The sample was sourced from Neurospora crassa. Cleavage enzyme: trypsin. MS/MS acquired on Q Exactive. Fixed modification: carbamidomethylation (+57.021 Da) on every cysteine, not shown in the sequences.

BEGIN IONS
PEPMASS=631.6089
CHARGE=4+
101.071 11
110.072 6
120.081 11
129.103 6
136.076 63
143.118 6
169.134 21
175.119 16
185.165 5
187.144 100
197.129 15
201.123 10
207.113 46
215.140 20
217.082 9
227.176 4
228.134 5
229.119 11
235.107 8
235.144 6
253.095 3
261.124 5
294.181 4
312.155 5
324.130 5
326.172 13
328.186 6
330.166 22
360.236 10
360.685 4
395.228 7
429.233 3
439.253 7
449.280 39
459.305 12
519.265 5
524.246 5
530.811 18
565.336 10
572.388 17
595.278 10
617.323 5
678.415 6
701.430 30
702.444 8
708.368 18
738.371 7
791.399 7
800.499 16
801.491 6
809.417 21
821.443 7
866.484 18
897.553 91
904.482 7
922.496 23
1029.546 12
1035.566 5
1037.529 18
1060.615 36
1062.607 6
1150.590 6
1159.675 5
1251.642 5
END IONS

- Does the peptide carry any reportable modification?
  No, nothing to report.

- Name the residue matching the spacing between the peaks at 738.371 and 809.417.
  They sit 71.046 apart, and that matches alanine (A) (residue mass 71.037).

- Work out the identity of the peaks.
  175.119 -> y1 | 360.236 -> y3 | 459.305 -> y4 | 572.388 -> y5 | 701.430 -> y6 | 800.499 -> y7 | 897.553 -> y8 | 449.280 -> y8^2 | 1060.615 -> y9 | 530.811 -> y9^2 | 1159.675 -> y10 | 215.140 -> b2 | 738.371 -> b7 | 809.417 -> b8 | 922.496 -> b9 | 197.129 -> b2-H2O | 360.685 -> b7-H2O^2 | 791.399 -> b8-H2O | 904.482 -> b9-H2O | 617.323 -> b12-H2O^2 | 187.144 -> a2 | 201.123 -> DL-CO internal | 217.082 -> TD internal | 227.176 -> IL internal | 229.119 -> DL internal | 253.095 -> HD internal | 261.124 -> YP internal | 312.155 -> LTD-H2O internal | 324.130 -> HDA internal | 326.172 -> PVE internal | 328.186 -> DLV internal | 330.166 -> LTD internal | 429.233 -> TDLV internal | 439.253 -> PVEI internal | 110.072 -> immonium H | 136.076 -> immonium Y

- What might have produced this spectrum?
  - TLTAVHDAILTDLVYPVEIVGKR - 99%

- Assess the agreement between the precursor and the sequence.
  The error is -1.7 ppm relative to the theoretical m/z of 631.6100.

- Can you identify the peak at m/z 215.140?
  m/z 215.140 is labelled b2, which refers to the first 2 residues (TL), charge 1+.

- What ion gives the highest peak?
  m/z 187.144 = a2; the first 2 residues (TL), charge 1+, minus CO.